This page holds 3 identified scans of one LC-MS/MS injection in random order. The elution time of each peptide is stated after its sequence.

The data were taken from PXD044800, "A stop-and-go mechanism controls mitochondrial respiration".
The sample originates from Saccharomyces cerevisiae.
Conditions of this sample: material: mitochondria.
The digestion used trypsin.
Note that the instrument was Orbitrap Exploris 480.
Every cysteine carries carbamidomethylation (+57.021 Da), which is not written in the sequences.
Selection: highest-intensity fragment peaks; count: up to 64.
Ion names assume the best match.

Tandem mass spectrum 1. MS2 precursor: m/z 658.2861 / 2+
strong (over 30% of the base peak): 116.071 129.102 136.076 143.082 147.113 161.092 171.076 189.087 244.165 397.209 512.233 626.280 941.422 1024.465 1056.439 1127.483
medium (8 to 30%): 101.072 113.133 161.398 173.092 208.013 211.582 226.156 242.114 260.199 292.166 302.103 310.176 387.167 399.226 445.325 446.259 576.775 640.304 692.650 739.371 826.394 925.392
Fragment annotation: 147.113 = y1, 310.176 = y2, 397.209 = y3, 512.233 = y4, 626.280 = y5, 739.371 = y6, 826.394 = y7, 941.422 = y8, 1056.439 = y9, 1127.483 = y10, 189.087 = b2, 129.102 = y1-H2O, 292.166 = y2-H2O, 171.076 = b2-H2O, 242.114 = b3-H2O, 161.092 = a2, 173.092 = TA internal, 136.076 = immonium Y
Proposed sequence: STADDSLNN[Deamidated]SYK, fairly high
Eluted at 46.3 min

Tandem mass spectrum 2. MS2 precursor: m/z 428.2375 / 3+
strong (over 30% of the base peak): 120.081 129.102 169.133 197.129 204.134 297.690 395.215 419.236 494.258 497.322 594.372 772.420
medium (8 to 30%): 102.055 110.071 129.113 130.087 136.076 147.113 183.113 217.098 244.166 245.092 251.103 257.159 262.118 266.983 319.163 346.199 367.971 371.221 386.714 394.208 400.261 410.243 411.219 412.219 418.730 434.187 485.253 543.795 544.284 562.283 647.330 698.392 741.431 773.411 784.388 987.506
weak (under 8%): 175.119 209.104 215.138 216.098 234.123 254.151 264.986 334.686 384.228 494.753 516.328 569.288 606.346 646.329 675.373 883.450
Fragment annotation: 147.113 = y1, 204.134 = y2, 319.163 = y3, 434.187 = y4, 562.283 = y5, 675.373 = y6, 772.420 = y7, 386.714 = y7(2+), 987.506 = y10, 494.258 = y10(2+), 543.795 = y11(2+), 395.215 = y12(3+), 197.129 = b2, 410.243 = b5, 129.102 = y1-H2O, 130.087 = y1-NH3, 485.253 = y10-H2O(2+), 169.133 = a2, 216.098 = GGT internal, 254.151 = PVG internal, 412.219 = PVGGT internal
Proposed sequence: VPVGGTPIKDN[Deamidated]GK, high
Eluted at 45.5 min

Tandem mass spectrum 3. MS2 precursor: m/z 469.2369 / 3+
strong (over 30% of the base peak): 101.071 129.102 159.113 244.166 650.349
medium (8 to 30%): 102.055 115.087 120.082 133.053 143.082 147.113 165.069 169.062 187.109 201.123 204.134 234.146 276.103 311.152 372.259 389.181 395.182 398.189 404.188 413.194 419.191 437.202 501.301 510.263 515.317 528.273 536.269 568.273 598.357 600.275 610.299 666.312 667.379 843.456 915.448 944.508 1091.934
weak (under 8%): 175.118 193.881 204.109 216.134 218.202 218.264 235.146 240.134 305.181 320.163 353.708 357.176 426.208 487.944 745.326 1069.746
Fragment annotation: 147.113 = y1, 244.166 = y2, 372.259 = y3, 501.301 = y4, 843.456 = y7, 944.508 = y8, 610.299 = y10(2+), 187.109 = b2, 129.102 = y1-H2O, 528.273 = y9-NH3(2+), 159.113 = a2, 357.176 = NLQ[Deamidated] internal, 101.071 = immonium Q
Proposed sequence: SVM[Oxidation]QTDNLQ[Deamidated]KPK, fairly high; or SVM[Oxidation]QTDN[Deamidated]LQKPK, very low
Eluted at 37.3 min